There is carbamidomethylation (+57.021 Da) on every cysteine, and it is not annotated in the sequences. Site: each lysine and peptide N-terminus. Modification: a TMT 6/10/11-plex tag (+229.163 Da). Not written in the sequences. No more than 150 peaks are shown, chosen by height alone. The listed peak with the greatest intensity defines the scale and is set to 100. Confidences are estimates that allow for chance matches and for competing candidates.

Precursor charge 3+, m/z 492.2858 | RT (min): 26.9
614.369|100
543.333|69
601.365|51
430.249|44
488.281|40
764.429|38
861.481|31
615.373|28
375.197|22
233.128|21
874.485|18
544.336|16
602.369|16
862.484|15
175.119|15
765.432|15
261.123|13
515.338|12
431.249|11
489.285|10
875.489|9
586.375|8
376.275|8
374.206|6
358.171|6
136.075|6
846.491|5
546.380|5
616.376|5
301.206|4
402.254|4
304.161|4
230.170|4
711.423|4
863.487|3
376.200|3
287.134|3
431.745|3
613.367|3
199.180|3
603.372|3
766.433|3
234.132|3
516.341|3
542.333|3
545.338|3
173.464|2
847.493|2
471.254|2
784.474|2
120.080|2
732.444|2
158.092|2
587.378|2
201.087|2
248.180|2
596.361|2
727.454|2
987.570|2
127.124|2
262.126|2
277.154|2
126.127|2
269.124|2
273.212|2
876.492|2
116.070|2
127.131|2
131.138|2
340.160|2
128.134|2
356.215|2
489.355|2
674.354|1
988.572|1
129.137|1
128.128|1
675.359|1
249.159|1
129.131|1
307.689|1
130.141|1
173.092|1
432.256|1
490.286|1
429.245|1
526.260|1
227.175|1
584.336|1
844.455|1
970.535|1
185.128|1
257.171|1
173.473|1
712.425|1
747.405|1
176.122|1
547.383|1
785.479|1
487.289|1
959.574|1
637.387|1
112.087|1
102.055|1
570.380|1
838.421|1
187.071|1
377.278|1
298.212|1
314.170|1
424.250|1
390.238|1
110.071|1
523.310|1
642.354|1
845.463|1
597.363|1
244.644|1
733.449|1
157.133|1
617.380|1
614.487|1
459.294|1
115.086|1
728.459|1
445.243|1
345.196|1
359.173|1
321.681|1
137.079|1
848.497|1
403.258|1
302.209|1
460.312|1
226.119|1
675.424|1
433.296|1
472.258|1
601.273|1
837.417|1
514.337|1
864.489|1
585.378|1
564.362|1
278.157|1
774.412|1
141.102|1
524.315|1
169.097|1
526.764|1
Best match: AELAPYLIAER
How sure: confident
Molecular formula: C65[13C]4H112N15[15N]O19; Precursor mass error: -2.6 ppm; Intensity explained: 91%; Source protein: Amine oxidase (CTHT_0016800, G0S2D0); Residues whose order the peaks leave open: none
What each peak is: 614.369 b4, 543.333 b3, 601.365 y5, 430.249 b2, 488.281 y4, 764.429 y6, 861.481 y7, 615.373 b4 isotope, 375.197 y3, 233.128 internal PY-CO, 874.485 b6, 544.336 b3 isotope, 602.369 y5 isotope, 862.484 y7 isotope, 175.119 y1, 765.432 y6 isotope, 261.123 internal PY, 515.338 a3, 431.249 b2 isotope, 489.285 y4 isotope, 875.489 b6 isotope, 586.375 a4, 374.206 y6-NH3 2+, 358.171 y3-NH3, 136.075 immonium Y, 846.491 a6, 616.376 b4 2nd isotope, 301.206 b1, 402.254 a2, 304.161 y2, 230.170 intact tag, 711.423 b5, 863.487 y7 2nd isotope, 376.200 y3 isotope, 287.134 y2-NH3, 199.180 internal LI-CO, 603.372 y5 2nd isotope, 766.433 y6 2nd isotope, 234.132 internal PY-CO isotope, 516.341 a3 isotope, 545.338 b3 2nd isotope, 847.493 a6 isotope, 471.254 y4-NH3, 158.092 y1-NH3, 587.378 a4 isotope, 201.087 internal AE, 596.361 b4-H2O, 987.570 b7, 127.124 tag reporter, 262.126 internal PY isotope, 277.154 internal YL, 126.127 tag reporter, 273.212 a1, 876.492 b6 2nd isotope, 127.131 tag reporter, 131.138 tag reporter, 128.134 tag reporter, 988.572 b7 isotope, 129.137 tag reporter, 128.128 tag reporter, 249.159 internal YL-CO, 129.131 tag reporter, 130.141 tag reporter, 173.092 internal AE-CO, 432.256 b2 2nd isotope, 490.286 y4 2nd isotope, 227.175 internal LI, 584.336 y5-NH3, 844.455 y7-NH3, 185.128 internal LA, 712.425 b5 isotope, 747.405 y6-NH3, 176.122 y1 isotope, 487.289 internal PYLI, 959.574 a7, 112.087 immonium R-NH3, 102.055 immonium E, 298.212 internal LIA, 314.170 internal ELA, 390.238 internal YLI, 845.463 y7-NH3 isotope, 597.363 b4-H2O isotope, 244.644 y4 2+, 157.133 internal LA-CO, 617.380 b4 3rd isotope, 445.243 internal LAPY, 359.173 y3-NH3 isotope, 137.079 immonium Y isotope, 848.497 a6 2nd isotope, 403.258 a2 isotope, 302.209 b1 isotope, 472.258 y4-NH3 isotope, 864.489 y7 3rd isotope, 278.157 internal YL isotope, 141.102 internal AP-CO, 169.097 internal AP

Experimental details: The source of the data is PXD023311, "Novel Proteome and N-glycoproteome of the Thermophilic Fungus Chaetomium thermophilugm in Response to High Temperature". Sample organism: Thermochaetoides thermophila. Experimental condition: strain: CGMCC 3.17990; material: mycelium; medium: CCM medium; time: 3 days growth; temperature: 30, 50 and 55 °C mixed in one TMT set; fraction: 3. Proteins were digested with trypsin. Instrument and fragmentation method: Q Exactive Plus, HCD.